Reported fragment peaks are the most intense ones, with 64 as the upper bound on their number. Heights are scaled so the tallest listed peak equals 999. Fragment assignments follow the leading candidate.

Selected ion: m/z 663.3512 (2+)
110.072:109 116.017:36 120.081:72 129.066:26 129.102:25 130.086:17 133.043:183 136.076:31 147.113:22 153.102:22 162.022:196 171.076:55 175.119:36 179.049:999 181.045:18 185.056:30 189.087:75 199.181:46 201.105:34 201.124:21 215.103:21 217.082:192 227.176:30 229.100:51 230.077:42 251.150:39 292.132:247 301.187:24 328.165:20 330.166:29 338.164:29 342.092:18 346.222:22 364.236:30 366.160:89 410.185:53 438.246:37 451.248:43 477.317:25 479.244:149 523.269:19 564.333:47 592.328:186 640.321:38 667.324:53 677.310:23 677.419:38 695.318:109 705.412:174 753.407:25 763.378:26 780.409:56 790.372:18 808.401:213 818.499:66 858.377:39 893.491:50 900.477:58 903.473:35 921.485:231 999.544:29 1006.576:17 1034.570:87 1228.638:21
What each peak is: {"y(1) +C(cam)": 179.05, "y(2) +L": 292.13, "b(2) +TD": 217.08, "b(3) +L": 330.17, "b(6) +PMH": 695.32, "b(7) +L": 808.40, "b(8) +L": 921.49, "b(9) +L": 1034.57, "b(6)-H2O": 677.31, "b(8)-H2O": 903.47, "a(2)": 189.09, "a(6)": 667.32, "a(7)": 780.41, "a(8)": 893.49, "a(9)": 1006.58, "int(LL-CO)": 199.18, "int(PM-CO)": 201.11, "int(LL)": 227.18, "int(PM)": 229.10, "int(HL)": 251.15, "int(HLL)": 364.24, "int(PMH)": 366.16, "int(HLLL)": 477.32, "int(LPMH)": 479.24, "int(PMHLL)": 592.33, "int(PMHLLL)": 705.41, "immonium H": 110.07, "immonium C(cam)": 133.04}
Peptide call: TDLPMHLLLLC(cam) (prob. 99%)
Modifications: carbamidomethylation on C11 | Molecular formula: C59H100N14O16S2 | Mass error: -0.4 ppm | Intensity explained: 73% | Cleavage: one end was not made by the enzyme | Residues whose order the peaks leave open: T1-D2, P4-H6

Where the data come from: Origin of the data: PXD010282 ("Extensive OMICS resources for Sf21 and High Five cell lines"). The study's record names Spodoptera frugiperda and Trichoplusia ni. Sample details: strain: Sf21; material: cells; extract: tryptic peptides, high pH reversed-phase prefractionated; method: MaxQuant Andromeda peak list, HCD FTMS. The proteins were cleaved with trypsin. Fragments with a clear isotope pattern were recalculated as singly charged ions.